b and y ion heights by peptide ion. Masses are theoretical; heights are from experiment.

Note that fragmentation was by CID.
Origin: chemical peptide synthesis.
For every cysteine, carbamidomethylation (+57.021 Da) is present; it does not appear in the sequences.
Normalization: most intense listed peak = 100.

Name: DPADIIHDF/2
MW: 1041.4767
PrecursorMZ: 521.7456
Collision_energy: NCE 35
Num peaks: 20
166.086 19 y1+
213.087 19 b2+
266.132 11 y4++
281.113 12 y2+
284.124 36 b3+
322.674 1 y5++
381.693 8 b7++
399.151 46 b4+
415.706 8 y7++
418.172 44 y3+
439.206 100 b8++
464.232 49 y8++
512.235 77 b5+
531.256 41 y4+
625.319 19 b6+
644.340 48 y5+
759.367 72 y6+
762.378 15 b7+
830.404 46 y7+
877.405 39 b8+

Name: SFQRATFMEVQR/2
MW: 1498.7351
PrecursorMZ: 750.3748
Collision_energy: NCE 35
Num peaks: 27
235.108 3 b2+
303.178 6 y2+
346.180 1 b6++
363.166 3 b3+
402.246 54 y3+
405.202 3 y6++
485.234 3 b8++
491.245 8 y8++
519.267 24 b4+
531.289 18 y4+
549.755 4 b9++
569.295 7 y9++
590.305 9 b5+
599.290 3 b10++
633.325 13 y10++
662.329 30 y5+
663.319 12 b11++
691.352 11 b6+
706.859 7 y11++
809.397 37 y6+
838.421 18 b7+
910.445 53 y7+
969.461 25 b8+
981.482 92 y8+
1098.504 100 b9+
1197.572 35 b10+
1325.631 45 b11+

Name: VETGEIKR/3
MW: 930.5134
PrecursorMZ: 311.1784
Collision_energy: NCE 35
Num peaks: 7
208.653 18 y3++
229.118 17 b2+
301.685 2 y5++
303.214 2 y2+
352.208 100 y6++
416.730 50 y7++
516.230 2 b5+

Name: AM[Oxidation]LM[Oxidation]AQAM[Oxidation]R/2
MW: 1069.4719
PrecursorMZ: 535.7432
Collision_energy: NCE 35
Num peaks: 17
175.119 5 y1+
219.080 30 b2+
261.129 2 y4++
322.154 14 y2+
332.164 18 b3+
393.191 43 y3+
426.707 29 y7++
479.199 30 b4+
500.225 12 y8++
521.250 30 y4+
550.236 12 b5+
592.287 62 y5+
678.295 23 b6+
739.323 52 y6+
749.332 11 b7+
852.407 100 y7+
896.367 11 b8+